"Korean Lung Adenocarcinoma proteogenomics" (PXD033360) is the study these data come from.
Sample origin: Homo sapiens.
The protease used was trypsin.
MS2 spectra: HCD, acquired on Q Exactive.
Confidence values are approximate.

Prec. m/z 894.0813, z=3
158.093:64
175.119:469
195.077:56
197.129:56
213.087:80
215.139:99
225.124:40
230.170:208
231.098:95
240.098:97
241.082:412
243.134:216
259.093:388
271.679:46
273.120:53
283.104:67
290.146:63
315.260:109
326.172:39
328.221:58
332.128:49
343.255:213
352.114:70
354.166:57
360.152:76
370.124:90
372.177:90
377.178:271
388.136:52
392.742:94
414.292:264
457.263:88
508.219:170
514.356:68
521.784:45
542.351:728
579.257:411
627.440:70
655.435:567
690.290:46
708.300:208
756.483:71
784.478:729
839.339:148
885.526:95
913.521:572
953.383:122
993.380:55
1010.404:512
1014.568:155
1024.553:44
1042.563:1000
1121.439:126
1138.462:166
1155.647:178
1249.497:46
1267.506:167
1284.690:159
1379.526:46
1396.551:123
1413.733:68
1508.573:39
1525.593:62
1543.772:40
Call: (tmt)-IAQLEEELEEEQGNMEAMSDR
Posterior probability: 0.99
Molecular formula: C106[13C]4H179N28[15N]O44S2
Explained intensity: 93%
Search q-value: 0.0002
Source protein: Myosin-11 (MYH11, P35749)
Neutral mass: 2679.222 Da
Stretches of unproven order: none
Ions assigned: 1042.563: b7 | 784.478: b5 | 542.351: b3 | 913.521: b6 | 655.435: b4 | 1010.404: y9 | 175.119: y1 | 241.082: EE-H2O internal | 579.257: y5 | 259.093: EE internal | 377.178: y3 | 414.292: b2 | 243.134: LE internal | 343.255: b1 | 230.170: intact tag | 708.300: y6 | 1155.647: b8 | 508.219: y4 | 1267.506: y11 | 1138.462: y10 | 1284.690: b9 | 1014.568: a7 | 839.339: y7 | 1121.439: y10-NH3 | 1396.551: y12 | 953.383: y8 | 315.260: a1 | 215.139: LE-CO internal | 231.098: EE-CO internal | 885.526: a6 | 370.124: EEE-H2O internal | 372.177: LEE internal | 360.152: y3-NH3 | 756.483: a5 | 627.440: a4 | 514.356: a3 | 1413.733: b10 | 158.093: y1-NH3 | 290.146: y2 | 1525.593: y13 | 354.166: LEE-H2O internal | 993.380: y9-NH3 | 273.120: y2-NH3 | 388.136: EEE internal | 332.128: MEA internal | 690.290: y6-H2O | 1379.526: y12-NH3 | 1249.497: y11-H2O | 1024.553: b7-H2O | 225.124: LE-H2O internal | 1508.573: y13-NH3